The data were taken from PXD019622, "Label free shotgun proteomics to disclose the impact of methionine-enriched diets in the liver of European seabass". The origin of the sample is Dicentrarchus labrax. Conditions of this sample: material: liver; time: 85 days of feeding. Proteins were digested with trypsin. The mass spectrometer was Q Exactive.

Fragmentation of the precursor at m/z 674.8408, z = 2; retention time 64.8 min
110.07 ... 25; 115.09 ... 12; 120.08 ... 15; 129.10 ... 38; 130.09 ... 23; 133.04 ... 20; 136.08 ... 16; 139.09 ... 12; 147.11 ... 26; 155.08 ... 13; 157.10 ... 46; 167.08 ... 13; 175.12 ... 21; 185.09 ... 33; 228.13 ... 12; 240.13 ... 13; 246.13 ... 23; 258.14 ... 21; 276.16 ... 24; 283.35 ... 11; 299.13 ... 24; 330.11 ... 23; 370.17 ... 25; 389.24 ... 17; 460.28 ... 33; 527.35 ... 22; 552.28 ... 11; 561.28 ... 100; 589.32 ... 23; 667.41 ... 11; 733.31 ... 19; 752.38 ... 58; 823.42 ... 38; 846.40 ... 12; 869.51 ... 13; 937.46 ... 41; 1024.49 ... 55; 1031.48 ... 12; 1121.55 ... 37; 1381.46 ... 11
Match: GGLPSNAYEAIEK
Confidence in the match: 0.99
Modifications: none; Elemental formula: C59H93N15O21; Monoisotopic mass: 1347.6670 Da; Cleavages seen: 10 of 12; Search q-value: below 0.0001; Precursor neutral mass: 1347.667 Da; Residues the ladder does not order: G1-L3
Labelled peaks: 147.11 is y1; 276.16 is y2; 389.24 is y3; 460.28 is y4; 589.32 is y5; 752.38 is y6; 823.42 is y7; 937.46 is y8; 1024.49 is y9; 1121.55 is y10; 561.28 is y10++; 228.13 is b3; 129.10 is y1-H2O; 130.09 is y1-NH3; 258.14 is y2-H2O; 552.28 is y10-H2O++; 157.10 is PS-CO internal; 167.08 is PS-H2O internal; 185.09 is PS internal; 299.13 is PSN internal; 370.17 is PSNA internal; 136.08 is imm. Y